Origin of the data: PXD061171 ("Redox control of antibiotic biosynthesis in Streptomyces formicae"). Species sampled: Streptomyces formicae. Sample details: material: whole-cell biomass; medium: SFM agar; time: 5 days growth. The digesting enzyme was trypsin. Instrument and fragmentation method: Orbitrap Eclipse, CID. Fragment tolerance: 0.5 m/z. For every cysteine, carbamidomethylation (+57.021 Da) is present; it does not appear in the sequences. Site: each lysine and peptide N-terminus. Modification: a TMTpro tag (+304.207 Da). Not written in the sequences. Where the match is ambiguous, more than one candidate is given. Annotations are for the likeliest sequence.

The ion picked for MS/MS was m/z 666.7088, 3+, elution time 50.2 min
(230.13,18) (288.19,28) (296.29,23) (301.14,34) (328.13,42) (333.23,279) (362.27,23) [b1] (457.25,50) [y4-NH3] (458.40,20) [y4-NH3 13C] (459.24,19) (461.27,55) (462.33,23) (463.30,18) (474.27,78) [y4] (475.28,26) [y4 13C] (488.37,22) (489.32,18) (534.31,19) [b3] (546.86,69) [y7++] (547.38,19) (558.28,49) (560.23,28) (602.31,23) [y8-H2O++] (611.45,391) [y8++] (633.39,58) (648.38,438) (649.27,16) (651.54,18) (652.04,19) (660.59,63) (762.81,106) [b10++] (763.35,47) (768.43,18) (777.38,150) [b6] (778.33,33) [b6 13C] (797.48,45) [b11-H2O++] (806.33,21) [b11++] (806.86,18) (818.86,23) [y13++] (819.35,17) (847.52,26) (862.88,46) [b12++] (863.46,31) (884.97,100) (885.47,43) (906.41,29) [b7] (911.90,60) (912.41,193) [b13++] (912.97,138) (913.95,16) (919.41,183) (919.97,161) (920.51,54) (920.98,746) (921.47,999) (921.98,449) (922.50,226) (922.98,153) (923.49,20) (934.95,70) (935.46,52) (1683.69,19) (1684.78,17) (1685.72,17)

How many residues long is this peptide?
Peptide length = 14 residues.

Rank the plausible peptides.
GTAGADEKGESLVR
P(correct): 0.99

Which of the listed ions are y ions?
y4, y7, y8 and y13.

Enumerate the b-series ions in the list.
b1, b3, b6, b7, b10, b11, b12 and b13.